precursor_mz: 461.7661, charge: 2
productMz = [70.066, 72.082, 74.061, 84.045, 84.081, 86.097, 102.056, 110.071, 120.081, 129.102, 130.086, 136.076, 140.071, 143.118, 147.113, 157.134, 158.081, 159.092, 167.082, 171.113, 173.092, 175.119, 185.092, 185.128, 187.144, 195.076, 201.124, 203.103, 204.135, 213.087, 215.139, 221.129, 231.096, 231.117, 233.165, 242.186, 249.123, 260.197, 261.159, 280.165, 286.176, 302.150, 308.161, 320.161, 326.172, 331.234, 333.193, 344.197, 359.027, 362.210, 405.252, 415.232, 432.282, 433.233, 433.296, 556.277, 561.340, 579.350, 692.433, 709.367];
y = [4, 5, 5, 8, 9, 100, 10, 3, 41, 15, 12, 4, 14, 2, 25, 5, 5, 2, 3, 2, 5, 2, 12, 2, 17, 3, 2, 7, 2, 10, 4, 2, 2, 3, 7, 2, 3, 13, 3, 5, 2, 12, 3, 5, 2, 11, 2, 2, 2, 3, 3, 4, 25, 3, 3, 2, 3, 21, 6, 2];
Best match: ETLFTAIK, confident
Modified residues: none; Precursor mass error: +0.6 ppm; Matched intensity: 80%; Backbone bonds with an ion: 6 of 7; Residues the ladder does not order: E1-T2
Annotation: y1 = 147.113, y2 = 260.197, y3 = 331.234, y4 = 432.282, y5 = 579.350, y6 = 692.433, b2 = 231.096, y1-H2O = 129.102, y1-NH3 = 130.086, y2-H2O = 242.186, y5-H2O = 561.340, b2-H2O = 213.087, b3-H2O = 326.172, a1 = 102.056, a2 = 203.103, AI-CO internal = 157.134, TA internal = 173.092, AI internal = 185.128, TL-CO internal = 187.144, TL internal = 215.139, FT-CO internal = 221.129, LF-CO internal = 233.165, FT internal = 249.123, LF internal = 261.159, TAI internal = 286.176, FTA-H2O internal = 302.150, FTA internal = 320.161, TLF-H2O internal = 344.197, TLF internal = 362.210, Imm-T = 74.061, Imm-E-H2O = 84.045, Imm-K-NH3 = 84.081, Imm-L/I = 86.097, Imm-F = 120.081

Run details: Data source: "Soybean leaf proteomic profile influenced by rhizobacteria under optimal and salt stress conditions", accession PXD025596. Biological source: Glycine max. Leaf protein extracted with a plant total protein kit after methanol/acetone washes, tryptic digestion, shotgun LC-MS/MS on Orbitrap, Mascot search against soybean RefSeq. Sample details: material: leaf; setting: growth chamber, vermiculite; time: 28 days after planting. enzyme=trypsin. Tandem mass spectra were obtained on Q Exactive HF.